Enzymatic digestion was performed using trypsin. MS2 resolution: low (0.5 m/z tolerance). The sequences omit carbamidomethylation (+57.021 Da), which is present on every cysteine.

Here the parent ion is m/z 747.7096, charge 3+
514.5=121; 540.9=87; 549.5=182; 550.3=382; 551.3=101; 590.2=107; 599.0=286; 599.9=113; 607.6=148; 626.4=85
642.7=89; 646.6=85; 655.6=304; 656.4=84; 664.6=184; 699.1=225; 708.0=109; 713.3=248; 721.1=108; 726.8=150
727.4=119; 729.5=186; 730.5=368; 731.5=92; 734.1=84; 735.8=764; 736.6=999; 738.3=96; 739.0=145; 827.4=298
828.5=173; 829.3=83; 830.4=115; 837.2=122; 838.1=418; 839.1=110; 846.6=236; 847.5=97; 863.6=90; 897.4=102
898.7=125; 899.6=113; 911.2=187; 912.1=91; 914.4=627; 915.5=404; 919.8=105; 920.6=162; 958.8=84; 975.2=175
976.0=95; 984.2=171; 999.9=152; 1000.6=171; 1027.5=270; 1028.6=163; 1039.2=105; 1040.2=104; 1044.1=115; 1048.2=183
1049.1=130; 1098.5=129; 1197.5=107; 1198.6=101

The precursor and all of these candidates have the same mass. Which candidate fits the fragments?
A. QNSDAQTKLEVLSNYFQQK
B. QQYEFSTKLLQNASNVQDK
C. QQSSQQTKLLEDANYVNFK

Answer: A
Ion matches (b and y): 16 for A, 5 for B and 4 for C.

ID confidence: very strong
Peaks accounted for:
- 550.3: y4
- 713.3: y5
- 827.4: y6
- 914.4: y7
- 1027.5: y8
- 514.5: y8(2+)
- 863.6: y14(2+)
- 664.6: b12(2+)
- 708.0: b13(2+)
- 846.6: b15(2+)
- 984.2: b17(2+)
- 897.4: y7-17
- 655.6: b12-18(2+)
- 1048.2: b18(2+) or y18-18(2+)
- 551.3: y4+i
- 828.5: y6+i
- 915.5: y7+i
- 1028.6: y8+i